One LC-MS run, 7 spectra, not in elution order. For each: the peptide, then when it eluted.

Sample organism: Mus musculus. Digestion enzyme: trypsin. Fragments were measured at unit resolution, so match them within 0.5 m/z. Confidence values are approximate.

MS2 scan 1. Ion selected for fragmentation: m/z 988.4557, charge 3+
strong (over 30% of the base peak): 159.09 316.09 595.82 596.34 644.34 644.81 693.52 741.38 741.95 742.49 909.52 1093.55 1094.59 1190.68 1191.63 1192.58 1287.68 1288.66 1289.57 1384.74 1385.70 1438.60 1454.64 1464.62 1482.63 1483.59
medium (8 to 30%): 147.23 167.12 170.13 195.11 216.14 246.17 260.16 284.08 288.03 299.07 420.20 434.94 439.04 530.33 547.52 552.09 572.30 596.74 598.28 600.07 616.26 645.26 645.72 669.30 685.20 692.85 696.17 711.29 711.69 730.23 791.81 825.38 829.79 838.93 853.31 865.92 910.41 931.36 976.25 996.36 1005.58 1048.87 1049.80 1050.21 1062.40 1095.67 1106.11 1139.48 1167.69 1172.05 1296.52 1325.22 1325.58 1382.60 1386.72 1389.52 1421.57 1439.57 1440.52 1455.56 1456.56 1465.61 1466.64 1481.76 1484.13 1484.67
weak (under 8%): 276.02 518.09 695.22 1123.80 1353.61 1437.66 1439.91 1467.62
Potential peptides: {"WEYC[+57.0215]DIPRC[+57.0215]TTPPPPPSPTYQC[+57.0215]LK": "secure, 99%"}
Interpreted peaks:
147.23	y1
159.09	immonium W
260.16	y2
316.09	b2
420.20	y3
530.33	y4-H2O
547.52	y9++
595.82	y10++
644.34	y11++
692.85	y12++
711.29	y5
741.38	y13++
791.81	y14++
838.93	b13++
909.52	y7
1093.55	y9
1094.59	y9 isotope
1190.68	y10
1191.63	y10 isotope
1287.68	y11
1353.61	a10
1384.74	y12
1385.70	y12 isotope
1389.52	y23++
1464.62	b11-H2O
1481.76	y13
1482.63	b11
1483.59	b11 isotope
tR = 108.8 min

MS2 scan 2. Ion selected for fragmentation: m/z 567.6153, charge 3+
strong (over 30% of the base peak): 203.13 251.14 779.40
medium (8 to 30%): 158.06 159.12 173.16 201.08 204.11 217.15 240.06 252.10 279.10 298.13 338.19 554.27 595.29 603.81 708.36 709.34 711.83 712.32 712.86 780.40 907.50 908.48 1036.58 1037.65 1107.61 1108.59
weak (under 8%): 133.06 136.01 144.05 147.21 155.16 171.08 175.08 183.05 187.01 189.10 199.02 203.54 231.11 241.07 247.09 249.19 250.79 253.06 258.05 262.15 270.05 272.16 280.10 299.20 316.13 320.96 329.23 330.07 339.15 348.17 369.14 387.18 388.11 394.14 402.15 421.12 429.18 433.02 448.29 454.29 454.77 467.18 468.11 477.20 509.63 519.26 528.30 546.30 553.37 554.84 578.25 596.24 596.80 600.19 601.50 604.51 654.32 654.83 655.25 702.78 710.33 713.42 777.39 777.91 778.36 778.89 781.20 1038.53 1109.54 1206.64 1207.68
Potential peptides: {"FMDTVAEKALQEYR": "secure, 99%"}
Interpreted peaks:
136.01	immonium Y
158.06	y1-NH3
175.08	y1
251.14	a2
279.10	b2
298.13	y4++ or b5++
338.19	y2
394.14	b3
454.29	y7++
477.20	b4-H2O
554.27	y9++ or b10++
578.25	y4-NH3
595.29	y4
596.24	y4 isotope
603.81	y10++
654.32	y11++
708.36	y5
709.34	y5 isotope
711.83	y12++
777.39	y13++
779.40	y6
780.40	y6 isotope
907.50	y7
908.48	y7 isotope
1036.58	y8
1037.65	y8 isotope
1107.61	y9
1108.59	y9 isotope
1206.64	y10
1207.68	y10 isotope
tR = 103.3 min

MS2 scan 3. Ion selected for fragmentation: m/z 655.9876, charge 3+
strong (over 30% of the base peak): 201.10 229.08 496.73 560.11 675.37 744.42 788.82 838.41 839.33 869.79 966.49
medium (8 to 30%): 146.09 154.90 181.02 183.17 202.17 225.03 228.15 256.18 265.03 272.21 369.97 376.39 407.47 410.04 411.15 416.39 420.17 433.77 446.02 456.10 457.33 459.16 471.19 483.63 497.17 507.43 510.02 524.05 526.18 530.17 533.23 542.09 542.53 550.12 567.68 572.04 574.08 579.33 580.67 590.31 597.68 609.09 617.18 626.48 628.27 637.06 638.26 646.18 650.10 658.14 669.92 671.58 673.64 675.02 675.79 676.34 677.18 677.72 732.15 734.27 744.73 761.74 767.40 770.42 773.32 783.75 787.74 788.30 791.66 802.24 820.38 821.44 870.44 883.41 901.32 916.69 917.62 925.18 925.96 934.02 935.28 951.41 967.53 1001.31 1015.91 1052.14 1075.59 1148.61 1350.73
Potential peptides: {"VEYSHGEVVKYDC[+57.0215]KPR": "secure, 99%"}
Interpreted peaks:
201.10	a2
229.08	b2
272.21	y2
496.73	y12+++
533.23	y8++
560.11	y4
650.10	precursor-H2O+++
675.37	y5
744.42	y12++
783.75	b13++
802.24	b7
820.38	y6-H2O
838.41	y6
839.33	y6 isotope
869.79	y14++
901.32	b8
934.02	y15++
966.49	y7
967.53	y7 isotope
1350.73	y11
tR = 39.4 min

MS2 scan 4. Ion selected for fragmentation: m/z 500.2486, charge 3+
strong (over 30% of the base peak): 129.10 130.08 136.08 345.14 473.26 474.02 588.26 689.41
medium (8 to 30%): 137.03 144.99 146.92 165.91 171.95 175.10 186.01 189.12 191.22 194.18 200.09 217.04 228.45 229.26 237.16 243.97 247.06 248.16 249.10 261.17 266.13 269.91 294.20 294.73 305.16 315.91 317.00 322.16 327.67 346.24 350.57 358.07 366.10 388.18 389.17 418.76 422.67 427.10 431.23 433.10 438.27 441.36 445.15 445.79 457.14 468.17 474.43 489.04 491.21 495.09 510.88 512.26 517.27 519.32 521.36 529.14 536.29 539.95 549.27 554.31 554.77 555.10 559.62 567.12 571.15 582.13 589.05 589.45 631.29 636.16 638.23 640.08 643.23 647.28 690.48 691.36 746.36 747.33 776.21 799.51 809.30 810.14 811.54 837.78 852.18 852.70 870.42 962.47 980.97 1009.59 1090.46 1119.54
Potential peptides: {"M[+15.9949]DKAGQYTDKGLR": "secure, 99%"}
Interpreted peaks:
136.08	immonium Y
175.10	y1
345.14	y3 or y6++
445.15	b4-NH3
473.26	y4
491.21	a5 or y8++
519.32	y9++ or b5
554.77	y10++
588.26	y5
647.28	b6
689.41	y6
tR = 26.4 min

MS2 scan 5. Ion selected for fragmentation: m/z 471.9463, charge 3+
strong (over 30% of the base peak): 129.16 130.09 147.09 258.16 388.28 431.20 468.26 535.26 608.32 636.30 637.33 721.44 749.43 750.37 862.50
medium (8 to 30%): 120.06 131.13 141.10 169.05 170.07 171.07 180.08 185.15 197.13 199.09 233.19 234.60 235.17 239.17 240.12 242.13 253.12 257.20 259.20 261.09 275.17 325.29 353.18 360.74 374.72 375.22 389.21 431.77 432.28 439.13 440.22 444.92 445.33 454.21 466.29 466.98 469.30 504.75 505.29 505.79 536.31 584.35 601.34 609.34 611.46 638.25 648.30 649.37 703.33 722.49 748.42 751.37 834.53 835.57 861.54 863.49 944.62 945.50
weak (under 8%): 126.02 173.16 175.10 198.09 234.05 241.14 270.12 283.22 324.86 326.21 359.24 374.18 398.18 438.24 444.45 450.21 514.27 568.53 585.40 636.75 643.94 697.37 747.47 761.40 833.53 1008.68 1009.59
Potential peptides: {"QSLRPALLM[+15.9949]LQK": "secure, 99%"}
Interpreted peaks:
129.16	y1-H2O
147.09	y1
199.09	b2-NH3
275.17	y2
324.86	y5++
388.28	y3
468.26	b4-NH3
469.30	b4-NH3 isotope
535.26	y4
536.31	y4 isotope
648.30	y5
649.37	y5 isotope
761.40	y6
1009.59	b9-NH3
tR = 75.6 min

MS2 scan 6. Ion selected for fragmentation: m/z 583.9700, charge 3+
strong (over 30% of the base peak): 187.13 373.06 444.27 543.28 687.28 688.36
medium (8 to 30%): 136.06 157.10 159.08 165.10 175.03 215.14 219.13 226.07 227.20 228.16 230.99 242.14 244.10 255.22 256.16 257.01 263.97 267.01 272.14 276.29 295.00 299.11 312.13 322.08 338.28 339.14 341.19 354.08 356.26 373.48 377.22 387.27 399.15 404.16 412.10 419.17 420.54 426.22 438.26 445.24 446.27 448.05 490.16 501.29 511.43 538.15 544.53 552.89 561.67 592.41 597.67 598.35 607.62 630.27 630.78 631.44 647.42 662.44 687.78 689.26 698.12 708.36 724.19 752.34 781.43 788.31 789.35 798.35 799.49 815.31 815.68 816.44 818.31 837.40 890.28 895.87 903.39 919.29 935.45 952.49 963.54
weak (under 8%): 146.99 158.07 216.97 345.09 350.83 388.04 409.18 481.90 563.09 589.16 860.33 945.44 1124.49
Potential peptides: {"VKALC[+57.0215]SEFQGSVATPR": "secure, 99%"}
Interpreted peaks:
175.03	y1
187.13	y3++
272.14	y2
299.11	b3
373.06	y3
426.22	y4-H2O
444.27	y4
445.24	y4 isotope
481.90	y9++
543.28	y5
630.27	y6
687.28	y7
788.31	b7 or b15++
815.31	y8
935.45	b8
945.44	y9-NH3
tR = 69.2 min

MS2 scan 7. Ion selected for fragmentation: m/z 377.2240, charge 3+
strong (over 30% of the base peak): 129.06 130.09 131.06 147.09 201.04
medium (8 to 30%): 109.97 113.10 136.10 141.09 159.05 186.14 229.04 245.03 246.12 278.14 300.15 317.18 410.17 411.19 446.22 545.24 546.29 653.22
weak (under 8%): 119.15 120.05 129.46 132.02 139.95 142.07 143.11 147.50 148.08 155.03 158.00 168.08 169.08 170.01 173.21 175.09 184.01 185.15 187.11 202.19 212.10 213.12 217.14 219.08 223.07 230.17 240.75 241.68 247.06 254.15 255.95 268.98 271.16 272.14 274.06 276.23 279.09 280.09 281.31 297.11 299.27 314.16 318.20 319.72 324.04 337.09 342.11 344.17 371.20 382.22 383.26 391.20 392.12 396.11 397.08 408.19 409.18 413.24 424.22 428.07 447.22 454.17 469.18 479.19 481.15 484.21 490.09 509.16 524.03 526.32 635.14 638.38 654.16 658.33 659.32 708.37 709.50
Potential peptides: {"GTQGKIVEAVK": "secure, 99%"}
Interpreted peaks:
129.06	y1-H2O
141.09	b2-H2O
147.09	y1
159.05	b2
246.12	y2
300.15	y3-NH3
317.18	y3
344.17	b4
446.22	y4
545.24	y5
tR = 30.2 min